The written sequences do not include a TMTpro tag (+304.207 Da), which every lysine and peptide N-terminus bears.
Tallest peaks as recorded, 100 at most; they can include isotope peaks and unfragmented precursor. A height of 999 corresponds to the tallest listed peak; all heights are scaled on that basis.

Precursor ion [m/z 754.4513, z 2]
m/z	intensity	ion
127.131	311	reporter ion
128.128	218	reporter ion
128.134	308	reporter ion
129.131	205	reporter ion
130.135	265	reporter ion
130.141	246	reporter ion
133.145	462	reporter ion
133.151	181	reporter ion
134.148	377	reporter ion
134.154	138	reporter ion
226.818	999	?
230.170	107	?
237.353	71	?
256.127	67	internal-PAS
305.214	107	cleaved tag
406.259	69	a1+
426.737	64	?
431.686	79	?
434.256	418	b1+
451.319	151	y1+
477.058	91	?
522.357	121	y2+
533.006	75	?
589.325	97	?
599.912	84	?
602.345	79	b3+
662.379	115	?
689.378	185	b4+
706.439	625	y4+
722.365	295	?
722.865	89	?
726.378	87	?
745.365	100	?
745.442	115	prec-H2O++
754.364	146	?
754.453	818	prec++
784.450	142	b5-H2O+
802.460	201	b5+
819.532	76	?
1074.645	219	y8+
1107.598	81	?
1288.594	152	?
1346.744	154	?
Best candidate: EPASIPSAK (almost certain)
PTMs: only the fixed ones
Formula: C55[13C]14H116N12[15N]4O20
Calculated mass: 1506.8903 Da
Error: -1.5 ppm
Share of listed intensity explained: 67%
Cleavages seen: 6 of 8
Source protein: Uncharacterized protein (Bd0481, Q6MQI5)
Protein positions: 56-64
Organism: Bdellovibrio bacteriovorus
Observed mass: 1506.888 Da
Order taken from the database: P2-A3, P6-S7

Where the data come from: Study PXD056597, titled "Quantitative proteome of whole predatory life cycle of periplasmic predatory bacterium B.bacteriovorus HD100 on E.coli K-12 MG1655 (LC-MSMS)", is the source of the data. Sample source (organism): Bdellovibrio bacteriovorus HD100. Proteolytic enzyme: trypsin. Acquisition was done on Orbitrap Fusion Lumos.